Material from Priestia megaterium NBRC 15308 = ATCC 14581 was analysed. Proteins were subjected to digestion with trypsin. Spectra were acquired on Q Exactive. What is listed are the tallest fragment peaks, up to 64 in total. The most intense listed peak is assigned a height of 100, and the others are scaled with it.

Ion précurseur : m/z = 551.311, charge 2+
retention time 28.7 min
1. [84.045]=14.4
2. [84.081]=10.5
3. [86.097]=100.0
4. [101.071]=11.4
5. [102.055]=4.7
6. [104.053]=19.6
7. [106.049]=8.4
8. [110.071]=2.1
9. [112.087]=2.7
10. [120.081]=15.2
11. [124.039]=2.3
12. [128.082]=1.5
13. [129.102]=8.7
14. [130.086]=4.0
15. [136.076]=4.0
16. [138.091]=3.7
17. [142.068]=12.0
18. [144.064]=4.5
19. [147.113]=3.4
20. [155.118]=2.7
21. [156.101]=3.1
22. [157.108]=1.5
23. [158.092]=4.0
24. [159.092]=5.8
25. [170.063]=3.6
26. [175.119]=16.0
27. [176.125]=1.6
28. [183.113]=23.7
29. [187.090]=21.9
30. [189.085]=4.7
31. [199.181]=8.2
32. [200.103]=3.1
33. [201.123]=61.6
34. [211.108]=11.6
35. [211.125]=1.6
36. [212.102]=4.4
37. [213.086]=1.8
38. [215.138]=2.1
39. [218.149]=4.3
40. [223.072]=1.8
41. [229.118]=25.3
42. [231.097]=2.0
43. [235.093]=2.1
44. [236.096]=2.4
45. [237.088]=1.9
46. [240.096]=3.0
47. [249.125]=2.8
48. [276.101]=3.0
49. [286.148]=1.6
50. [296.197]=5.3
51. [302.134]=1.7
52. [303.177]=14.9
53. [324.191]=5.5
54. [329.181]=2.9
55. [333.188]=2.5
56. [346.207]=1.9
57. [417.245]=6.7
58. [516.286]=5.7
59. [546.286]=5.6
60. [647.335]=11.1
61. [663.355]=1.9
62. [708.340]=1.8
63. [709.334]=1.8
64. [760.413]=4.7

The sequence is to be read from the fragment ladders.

The 2+ precursor ion, m/z 551.311, has neutral mass 1100.607 Da.

We read the y series from the C-terminus, starting from water plus a proton (19.018):
y1 147.113: +128.095 = K
y2 218.149: +71.036 = A
y3 346.207: +128.058 = Q
y4 417.245: +71.038 = A
y5 546.286: +129.041 = E
y6 647.335: +101.049 = T
y7 760.413: +113.078 = L/I
From the final y ion to the whole peptide (MH+): 341.20 = residues not identified by this step

Reading, N- to C-terminus: <341.20>LTEAQAK (unresolved stretches are given as masses). Leu and Ile weigh the same, so both are written L.

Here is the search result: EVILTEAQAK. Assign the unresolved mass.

EVI accounts for the 341.20 gap (calc. 341.195).
The peptide's calculated mass is 1100.608 Da.

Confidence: 99%
Labelled peaks: immonium E-18 (84.05), immonium K-17 (84.08), immonium L/I (86.10), immonium Q (101.07), a1 (102.06), y1-18 (129.10), y1-17 (130.09), y1 (147.11), int(AQ) (200.10), a2 (201.12), b2-18 (211.11), int(TE-18) (213.09), int(LT) (215.14), y2 (218.15), b2 (229.12), int(TE) (231.10), int(TEA) (302.13), b3-18 (324.19), y3-17 (329.18), y3 (346.21), y4 (417.25), y5 (546.29), y6 (647.34), y7 (760.41)